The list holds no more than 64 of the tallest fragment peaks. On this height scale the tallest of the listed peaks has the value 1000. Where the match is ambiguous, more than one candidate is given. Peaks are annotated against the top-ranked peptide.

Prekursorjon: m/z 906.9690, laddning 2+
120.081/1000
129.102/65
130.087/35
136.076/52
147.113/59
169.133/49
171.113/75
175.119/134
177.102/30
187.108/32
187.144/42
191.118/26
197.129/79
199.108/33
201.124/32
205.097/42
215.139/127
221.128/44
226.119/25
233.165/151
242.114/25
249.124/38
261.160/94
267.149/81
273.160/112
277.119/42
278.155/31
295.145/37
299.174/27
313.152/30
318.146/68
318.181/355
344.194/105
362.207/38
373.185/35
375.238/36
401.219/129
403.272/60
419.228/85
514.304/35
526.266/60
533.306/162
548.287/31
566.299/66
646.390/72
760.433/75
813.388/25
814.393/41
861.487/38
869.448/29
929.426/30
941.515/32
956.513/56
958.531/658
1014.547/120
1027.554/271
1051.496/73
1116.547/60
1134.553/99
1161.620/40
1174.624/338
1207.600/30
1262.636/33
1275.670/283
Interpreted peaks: 175.119 -> y1 | 375.238 -> y3 | 533.306 -> y5 | 646.390 -> y6 | 760.433 -> y7 | 861.487 -> y8 | 1134.553 -> y10 | 171.113 -> b2 | 318.181 -> b3 | 956.513 -> y9-H2O | 1116.547 -> y10-H2O | 514.304 -> b5-H2O | 1262.636 -> b11-H2O | 362.207 -> internal-FLT | 419.228 -> internal-GFLT | 120.081 -> immonium F
Rank 1: LGFLTFC[Carbamidomethyl]P[Oxidation]TNLGTTVR, probability 65%; another sequence or form, probability 35%
Observed mass: 1811.923 Da

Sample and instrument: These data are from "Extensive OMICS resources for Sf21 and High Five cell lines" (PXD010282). The study covers Spodoptera frugiperda and Trichoplusia ni. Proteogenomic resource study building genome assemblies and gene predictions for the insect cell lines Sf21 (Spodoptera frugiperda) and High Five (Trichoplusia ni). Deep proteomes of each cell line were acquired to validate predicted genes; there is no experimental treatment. Experimental condition: strain: Sf21; material: cells; extract: tryptic peptides, high pH reversed-phase prefractionated; method: MaxQuant Andromeda peak list, HCD FTMS. The enzyme used for digestion was trypsin. Fragments with a clear isotope pattern were recalculated as singly charged ions.